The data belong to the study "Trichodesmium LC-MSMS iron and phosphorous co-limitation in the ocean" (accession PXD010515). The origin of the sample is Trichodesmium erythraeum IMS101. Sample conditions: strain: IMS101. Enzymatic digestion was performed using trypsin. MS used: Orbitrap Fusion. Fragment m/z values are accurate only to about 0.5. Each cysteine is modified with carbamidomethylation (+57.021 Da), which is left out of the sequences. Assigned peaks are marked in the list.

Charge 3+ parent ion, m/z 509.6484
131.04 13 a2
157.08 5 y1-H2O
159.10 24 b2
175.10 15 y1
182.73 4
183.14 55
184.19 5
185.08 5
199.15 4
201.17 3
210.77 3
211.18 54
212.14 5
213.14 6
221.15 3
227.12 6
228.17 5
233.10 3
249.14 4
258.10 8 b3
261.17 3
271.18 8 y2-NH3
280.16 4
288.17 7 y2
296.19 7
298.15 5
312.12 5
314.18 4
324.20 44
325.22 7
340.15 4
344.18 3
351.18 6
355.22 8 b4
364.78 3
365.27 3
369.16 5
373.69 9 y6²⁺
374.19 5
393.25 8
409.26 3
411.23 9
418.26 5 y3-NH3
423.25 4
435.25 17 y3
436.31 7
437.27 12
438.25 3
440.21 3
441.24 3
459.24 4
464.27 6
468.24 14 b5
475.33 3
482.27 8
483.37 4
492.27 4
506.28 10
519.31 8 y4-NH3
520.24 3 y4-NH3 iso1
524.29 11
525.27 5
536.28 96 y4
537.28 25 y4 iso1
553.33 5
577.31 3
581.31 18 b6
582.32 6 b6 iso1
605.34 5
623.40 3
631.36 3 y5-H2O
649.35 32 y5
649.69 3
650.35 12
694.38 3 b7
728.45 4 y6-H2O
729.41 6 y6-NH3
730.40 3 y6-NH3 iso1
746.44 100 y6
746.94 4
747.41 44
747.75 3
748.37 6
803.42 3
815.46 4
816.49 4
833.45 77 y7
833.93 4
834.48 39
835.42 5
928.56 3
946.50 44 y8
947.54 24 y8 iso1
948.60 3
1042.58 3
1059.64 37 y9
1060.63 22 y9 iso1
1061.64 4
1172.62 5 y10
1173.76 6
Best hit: SAVPIIISPITFIR
Confidence in the match: 0.99
Runners-up: none found
Monoisotopic mass: 1525.9232 Da | Error: +0.1 ppm | Explained intensity: 54% | Cleavages seen: 12 of 13 | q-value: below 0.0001 | From protein: 5-methyltetrahydropteroyltriglutamate--homocysteine methyltransferase (metE, Q117R7) | Residues: 150-163 | Precursor neutral mass: 1525.923 Da | Order not shown by the fragments: S1-A2